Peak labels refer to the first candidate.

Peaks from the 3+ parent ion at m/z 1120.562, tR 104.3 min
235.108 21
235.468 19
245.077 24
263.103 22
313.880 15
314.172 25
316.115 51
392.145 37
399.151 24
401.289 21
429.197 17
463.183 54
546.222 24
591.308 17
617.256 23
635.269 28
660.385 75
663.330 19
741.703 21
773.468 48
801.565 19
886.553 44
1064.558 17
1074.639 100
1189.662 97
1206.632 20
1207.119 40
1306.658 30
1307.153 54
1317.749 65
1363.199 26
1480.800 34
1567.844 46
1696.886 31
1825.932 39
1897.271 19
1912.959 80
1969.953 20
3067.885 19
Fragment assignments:
- 401.289: y_3+
- 660.385: y_5+
- 773.468: y_6+
- 886.553: y_7+
- 1074.639: y_9+
- 1189.662: y_10+
- 1317.749: y_11+
- 1480.800: y_12+
- 1567.844: y_13+
- 1696.886: y_14+
- 1825.932: y_15+
- 1912.959: y_16+
- 1206.632: y_20++
- 1306.658: y_22++
- 1363.199: y_23++
- 635.269: b_6+
- 546.222: b_5-H2O+
- 617.256: b_6-H2O+
- 235.108: int FD-CO
- 245.077: int DE
- 263.103: int FD
- 314.172: int EAI
- 316.115: int DEA
- 392.145: int FDE
- 429.197: int DEAI
- 463.183: int AFDE
- 1307.153: y_22++ M+1
Call: TAFDEAIAELD[Carbamidomethyl]TLSEESYKDSTLIMQLLR (confidence 60%); alternatively TAFDEAIAE[Carbamidomethyl]LDTLSEESYKDSTLIMQLLR (confidence 10%); alternatively anything else (confidence 30%)
Precursor neutral mass: 3358.664 Da

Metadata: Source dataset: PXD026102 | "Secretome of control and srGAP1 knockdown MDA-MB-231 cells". The biological material was derived from Homo sapiens. Conditions of this sample: strain: MDA-MB-231; material: conditioned medium (secretome); health: breast cancer; time: 48 h conditioning. Protein cleavage by trypsin. The instrument was Q Exactive HF.